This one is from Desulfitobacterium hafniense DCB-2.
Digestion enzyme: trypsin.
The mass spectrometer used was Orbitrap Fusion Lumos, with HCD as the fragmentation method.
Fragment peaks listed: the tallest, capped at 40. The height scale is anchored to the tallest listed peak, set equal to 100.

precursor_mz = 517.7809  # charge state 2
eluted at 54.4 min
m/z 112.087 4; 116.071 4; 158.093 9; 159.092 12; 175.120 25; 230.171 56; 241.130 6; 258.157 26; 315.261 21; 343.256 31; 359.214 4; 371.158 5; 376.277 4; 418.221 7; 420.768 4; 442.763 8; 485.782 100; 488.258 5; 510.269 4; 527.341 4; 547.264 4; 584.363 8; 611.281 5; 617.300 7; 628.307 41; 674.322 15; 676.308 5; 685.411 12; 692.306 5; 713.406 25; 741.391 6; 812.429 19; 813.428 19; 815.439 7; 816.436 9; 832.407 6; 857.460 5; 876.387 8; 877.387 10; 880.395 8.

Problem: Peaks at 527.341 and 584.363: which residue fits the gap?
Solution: The gap comes to 57.022. The residue that fits is glycine (G), residue mass 57.021.

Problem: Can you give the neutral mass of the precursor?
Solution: 1033.547 Da, obtained as 2 × (m/z − 1.00728).

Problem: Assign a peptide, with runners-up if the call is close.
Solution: [TMT6plex]-LPSGEM[Oxidation]R
Conf.: very strong

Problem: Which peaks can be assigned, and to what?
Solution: immonium R-NH3 112.087, y1-NH3 158.093, y1 175.120, tag ion 230.171, y2-CH4SO 258.157, a1 315.261, b1 343.256, PSGE internal 371.158, prec-CH4SO++ 485.782, b3 527.341, b4 584.363, y6-CH4SO 628.307, a5 685.411, y6 692.306, b5 713.406

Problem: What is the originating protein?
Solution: Large ribosomal subunit protein uL2 (rplB, B8G1W9), residues 176 to 182.